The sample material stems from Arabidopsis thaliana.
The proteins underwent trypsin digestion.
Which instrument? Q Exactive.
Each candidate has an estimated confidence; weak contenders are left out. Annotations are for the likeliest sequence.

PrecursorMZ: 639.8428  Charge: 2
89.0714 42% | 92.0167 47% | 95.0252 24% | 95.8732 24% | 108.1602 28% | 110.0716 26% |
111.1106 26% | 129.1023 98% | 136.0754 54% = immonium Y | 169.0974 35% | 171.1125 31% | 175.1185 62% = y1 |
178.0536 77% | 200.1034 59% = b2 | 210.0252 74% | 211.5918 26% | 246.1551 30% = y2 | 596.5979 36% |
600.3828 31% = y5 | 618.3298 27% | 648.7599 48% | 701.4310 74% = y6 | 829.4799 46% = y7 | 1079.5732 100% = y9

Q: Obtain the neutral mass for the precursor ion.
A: Take the m/z, subtract 1.00728, multiply what remains by 2, and you get 1277.671 Da.

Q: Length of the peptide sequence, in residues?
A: Residues: 11.

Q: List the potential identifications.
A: AQSYQTQLIAR
Confidence in the match: confident

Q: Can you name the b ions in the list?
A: b2.

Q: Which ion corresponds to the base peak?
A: Identity of m/z 1079.5732: y9 - the last 9 residues (SYQTQLIAR), charge 1+.

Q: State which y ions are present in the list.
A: y1, y2, y5, y6, y7 and y9.

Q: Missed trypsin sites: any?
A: There are none.